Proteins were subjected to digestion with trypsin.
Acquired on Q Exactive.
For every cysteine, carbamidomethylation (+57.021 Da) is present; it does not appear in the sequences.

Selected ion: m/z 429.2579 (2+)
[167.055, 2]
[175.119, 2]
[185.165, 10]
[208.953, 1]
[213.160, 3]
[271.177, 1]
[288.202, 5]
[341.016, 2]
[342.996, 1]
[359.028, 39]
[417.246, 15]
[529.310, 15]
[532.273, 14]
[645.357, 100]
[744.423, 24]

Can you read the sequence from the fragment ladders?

The precursor is at m/z 429.2579, its charge is 2+, and its neutral mass is 856.501 Da.

The y series is read from the C-terminus and starts from water plus a proton (19.018):
y1 175.119: +156.101 = R
y2 288.202: +113.083 = L/I
y3 417.246: +129.044 = perhaps E
y4 532.273: +115.027 = D
y5 645.357: +113.084 = L/I
y6 744.423: +99.066 = V
What remains between the final y ion and the whole peptide (MH+)? 113.09 = L/I

Putting the steps together: LVLD{129.044}LR. This is not a full sequence. L = Leu or Ile.

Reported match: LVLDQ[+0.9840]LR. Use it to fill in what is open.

129.044: Q[+0.9840], 129.043 by calculation
The whole peptide comes to 856.502 Da, against 856.501 measured.

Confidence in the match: 0.99
Annotated peaks: 645.357 y5, 744.423 y6, 417.246 y3, 532.273 y4, 185.165 a2, 288.202 y2, 213.160 b2, 175.119 y1, 271.177 y2-NH3